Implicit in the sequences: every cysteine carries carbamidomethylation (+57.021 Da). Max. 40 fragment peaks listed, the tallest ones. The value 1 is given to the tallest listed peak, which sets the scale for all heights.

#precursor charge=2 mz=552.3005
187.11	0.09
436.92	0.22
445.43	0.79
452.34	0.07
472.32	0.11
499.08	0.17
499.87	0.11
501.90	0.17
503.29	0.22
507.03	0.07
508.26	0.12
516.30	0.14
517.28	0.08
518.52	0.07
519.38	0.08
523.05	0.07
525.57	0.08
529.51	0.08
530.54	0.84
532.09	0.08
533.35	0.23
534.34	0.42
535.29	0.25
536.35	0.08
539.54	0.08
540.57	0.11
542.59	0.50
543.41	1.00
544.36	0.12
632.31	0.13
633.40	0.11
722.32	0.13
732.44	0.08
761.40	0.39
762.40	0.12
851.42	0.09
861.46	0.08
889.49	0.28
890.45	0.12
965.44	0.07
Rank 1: TLKEEVQEK
Estimated confidence: confident
Modifications: none
Intensity explained: 43%
Bonds covered: 5 of 8
Precursor neutral mass: 1102.586 Da
Order taken from the database: V6-K9
Peak annotations:
187.11	a2
445.43	y7++
472.32	b4
501.90	y8++
503.29	y4
543.41	precursor-H2O++
632.31	y5
761.40	y6
762.40	y6 isotope
889.49	y7
890.45	y7 isotope

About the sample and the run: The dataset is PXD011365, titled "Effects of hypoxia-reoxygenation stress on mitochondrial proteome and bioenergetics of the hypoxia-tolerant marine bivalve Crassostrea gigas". Material from Magallana gigas was analysed. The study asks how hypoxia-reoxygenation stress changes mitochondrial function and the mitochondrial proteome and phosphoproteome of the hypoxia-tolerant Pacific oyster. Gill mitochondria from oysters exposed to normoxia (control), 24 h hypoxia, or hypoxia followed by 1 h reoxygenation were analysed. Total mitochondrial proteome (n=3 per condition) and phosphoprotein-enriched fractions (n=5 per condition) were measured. The sample: material: gill mitochondria; extract: phosphoprotein-enriched mitochondrial proteins. Digestion of the proteins employed trypsin. Fragments were measured at unit resolution, so match them within 0.5 m/z.